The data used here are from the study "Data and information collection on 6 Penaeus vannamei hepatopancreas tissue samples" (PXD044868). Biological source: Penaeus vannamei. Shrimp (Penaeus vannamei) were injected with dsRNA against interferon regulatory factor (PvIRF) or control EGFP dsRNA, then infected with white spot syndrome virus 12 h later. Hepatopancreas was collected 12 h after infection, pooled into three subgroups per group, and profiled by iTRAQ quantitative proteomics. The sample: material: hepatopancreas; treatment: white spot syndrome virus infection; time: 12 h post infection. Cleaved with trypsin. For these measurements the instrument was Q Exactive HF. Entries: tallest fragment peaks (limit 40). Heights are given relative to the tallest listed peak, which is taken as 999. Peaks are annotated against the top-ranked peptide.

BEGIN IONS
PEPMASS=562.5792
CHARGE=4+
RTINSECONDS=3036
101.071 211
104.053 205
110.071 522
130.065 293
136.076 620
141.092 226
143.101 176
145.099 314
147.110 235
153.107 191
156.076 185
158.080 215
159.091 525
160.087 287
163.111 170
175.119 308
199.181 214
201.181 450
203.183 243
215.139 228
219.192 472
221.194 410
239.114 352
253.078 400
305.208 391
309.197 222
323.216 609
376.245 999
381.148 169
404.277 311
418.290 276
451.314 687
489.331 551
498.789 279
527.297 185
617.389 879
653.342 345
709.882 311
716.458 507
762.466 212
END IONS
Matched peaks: 451.31 is y1; 653.34 is y9++; 709.88 is y10++; 376.25 is b1; 489.33 is b2; 617.39 is b3; 716.46 is b4; 762.47 is y4-CH4SO; 381.15 is int. GDAH; 101.07 is Imm-Q; 104.05 is Imm-M; 110.07 is Imm-H; 305.21 is whole tag
Assignment: (itraq8)-AIQVILGDAHVM(ox)EVK(itraq8)
Assignment confidence: 0.99
Alternatives: none
Modified residues: an iTRAQ 8-plex tag on the N-terminus, oxidation on M12 and an iTRAQ 8-plex tag on K15
Chemical formula: C86[13C]14H171N25[15N]2O28S
Theoretical neutral mass: 2246.2918 Da
Error: -1.8 ppm
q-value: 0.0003
Organism: Penaeus vannamei
Precursor neutral mass: 2246.288 Da